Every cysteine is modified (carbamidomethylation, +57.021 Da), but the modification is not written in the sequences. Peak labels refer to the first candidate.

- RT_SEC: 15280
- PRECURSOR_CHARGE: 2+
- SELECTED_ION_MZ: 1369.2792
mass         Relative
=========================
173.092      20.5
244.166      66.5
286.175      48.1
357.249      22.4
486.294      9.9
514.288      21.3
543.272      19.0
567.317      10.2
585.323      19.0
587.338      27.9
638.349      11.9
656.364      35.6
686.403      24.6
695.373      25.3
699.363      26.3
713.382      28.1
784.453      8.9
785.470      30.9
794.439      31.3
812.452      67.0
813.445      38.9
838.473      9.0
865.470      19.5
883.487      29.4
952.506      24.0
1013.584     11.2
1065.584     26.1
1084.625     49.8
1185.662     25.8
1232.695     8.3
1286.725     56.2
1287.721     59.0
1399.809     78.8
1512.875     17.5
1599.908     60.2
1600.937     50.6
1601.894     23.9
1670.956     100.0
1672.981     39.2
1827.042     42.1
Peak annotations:
244.166	y2
357.249	y3
486.294	y4
587.338	y5
686.403	y6
785.470	y7
1013.584	y9
1084.625	y10
1185.662	y11
1286.725	y12
1399.809	y13
1512.875	y14
1599.908	y15
1670.956	y16
1827.042	y18
1232.695	y25-H2O(2+)
1287.721	b26-NH3(2+)
173.092	int(TA)
286.175	int(TAL)
ID: VRTALLDAAGVASLLTTAEVVVTEIPK, probability 90%
PTMs: none | Formula: C122H213N31O39 | Monoisotopic mass: 2736.5637 Da | Intensity explained: 57% | Protein match: 60 kDa heat shock protein, mitochondrial (HSPD1, P10809) | Species: Homo sapiens | Order not shown by the fragments: V1-A9, G10-V11, E19-V20, P26-K27

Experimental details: The sample derives from Homo sapiens. Which fragmentation method? HCD.